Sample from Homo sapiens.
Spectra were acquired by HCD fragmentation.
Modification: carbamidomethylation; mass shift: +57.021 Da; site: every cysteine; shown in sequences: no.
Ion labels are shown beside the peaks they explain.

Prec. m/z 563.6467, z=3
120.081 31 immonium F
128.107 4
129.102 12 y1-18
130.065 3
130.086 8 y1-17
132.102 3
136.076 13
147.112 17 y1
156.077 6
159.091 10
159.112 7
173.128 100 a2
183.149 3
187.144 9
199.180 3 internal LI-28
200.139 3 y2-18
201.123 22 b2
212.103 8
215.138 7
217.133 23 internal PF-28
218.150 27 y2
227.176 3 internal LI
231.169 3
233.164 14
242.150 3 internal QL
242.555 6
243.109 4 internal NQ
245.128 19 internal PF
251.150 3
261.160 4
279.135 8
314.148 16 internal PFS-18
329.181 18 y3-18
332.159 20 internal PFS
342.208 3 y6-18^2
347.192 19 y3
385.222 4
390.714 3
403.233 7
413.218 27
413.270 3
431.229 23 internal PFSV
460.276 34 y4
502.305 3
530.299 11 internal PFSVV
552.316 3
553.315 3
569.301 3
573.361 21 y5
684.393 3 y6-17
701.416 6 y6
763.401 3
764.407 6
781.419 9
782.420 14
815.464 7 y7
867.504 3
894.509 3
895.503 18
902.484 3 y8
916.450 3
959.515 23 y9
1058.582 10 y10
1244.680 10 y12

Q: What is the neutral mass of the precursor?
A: 1687.918 Da [(m/z − 1.00728) × 3].

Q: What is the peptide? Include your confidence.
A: SIPFSVVGSNQLIEAK, probability 0.99

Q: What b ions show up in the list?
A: b2.

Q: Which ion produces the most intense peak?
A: m/z 173.128 is assigned as a2, that is, the first 2 residues (SI), charge 1+, minus CO.

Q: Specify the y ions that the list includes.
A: y1, y2, y3, y4, y5, y6, y7, y8, y9, y10 and y12.

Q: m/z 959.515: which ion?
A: The peak at m/z 959.515 is the ion y9, which here means the last 9 residues (GSNQLIEAK), charge 1+.